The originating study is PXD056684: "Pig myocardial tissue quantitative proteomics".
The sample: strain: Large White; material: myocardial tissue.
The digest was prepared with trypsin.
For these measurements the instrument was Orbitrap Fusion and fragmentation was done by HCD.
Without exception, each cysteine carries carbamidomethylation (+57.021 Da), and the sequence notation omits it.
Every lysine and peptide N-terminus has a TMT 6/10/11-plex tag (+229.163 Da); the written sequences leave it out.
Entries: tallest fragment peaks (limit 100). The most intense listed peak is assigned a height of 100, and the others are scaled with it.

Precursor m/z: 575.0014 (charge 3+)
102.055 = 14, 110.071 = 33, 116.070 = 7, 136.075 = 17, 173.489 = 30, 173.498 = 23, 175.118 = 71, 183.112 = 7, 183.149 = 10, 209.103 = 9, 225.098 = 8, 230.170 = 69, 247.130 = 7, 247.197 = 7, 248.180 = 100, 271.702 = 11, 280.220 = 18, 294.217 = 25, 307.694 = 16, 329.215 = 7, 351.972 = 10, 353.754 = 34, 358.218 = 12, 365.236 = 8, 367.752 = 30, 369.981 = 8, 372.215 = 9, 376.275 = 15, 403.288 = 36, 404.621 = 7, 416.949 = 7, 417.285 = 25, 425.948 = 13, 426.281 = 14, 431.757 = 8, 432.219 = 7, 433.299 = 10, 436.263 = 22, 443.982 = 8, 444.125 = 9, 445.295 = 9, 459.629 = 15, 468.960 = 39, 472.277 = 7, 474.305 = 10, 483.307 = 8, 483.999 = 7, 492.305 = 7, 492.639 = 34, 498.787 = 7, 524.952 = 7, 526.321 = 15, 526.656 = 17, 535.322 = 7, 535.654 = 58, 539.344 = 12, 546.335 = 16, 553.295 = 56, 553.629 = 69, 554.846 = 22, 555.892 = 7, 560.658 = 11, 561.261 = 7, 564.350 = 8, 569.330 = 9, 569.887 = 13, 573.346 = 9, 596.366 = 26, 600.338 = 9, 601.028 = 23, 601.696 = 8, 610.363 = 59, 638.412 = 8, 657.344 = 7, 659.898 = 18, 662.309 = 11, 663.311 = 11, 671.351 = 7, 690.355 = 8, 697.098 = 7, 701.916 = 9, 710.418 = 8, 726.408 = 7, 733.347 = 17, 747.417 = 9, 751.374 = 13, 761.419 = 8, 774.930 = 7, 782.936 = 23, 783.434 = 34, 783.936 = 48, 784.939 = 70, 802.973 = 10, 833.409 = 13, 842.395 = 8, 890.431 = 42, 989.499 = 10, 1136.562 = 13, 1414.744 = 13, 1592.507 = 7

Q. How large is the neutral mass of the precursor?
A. 1721.982 Da, from (m/z − 1.00728) × 3.

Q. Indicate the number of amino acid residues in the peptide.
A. The peptide has 12 residues.

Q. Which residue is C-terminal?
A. Arginine, symbol R.

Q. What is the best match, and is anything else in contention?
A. {"KFVGGSGQVTER": "99%"}

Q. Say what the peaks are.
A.
| m/z | ion |
|---|---|
| 175.12 | y1 |
| 230.17 | whole tag |
| 610.36 | b8 2+ |
| 890.43 | y9 |
| 367.75 | b2 2+ |
| 294.22 | b1 2+ |
| 417.29 | b3 2+ |
| 659.90 | b9 2+ |
| 546.34 | b7 2+ |
| 102.06 | imm. E |
| 833.41 | y8 |
| 1136.56 | y11 |
| 474.31 | b5 2+ |
| 989.50 | y10 |
| 569.33 | p-NH3 3+ |
| 710.42 | b10 2+ |
| 671.35 | y6-H2O |

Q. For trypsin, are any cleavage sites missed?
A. 1 missed, following K1.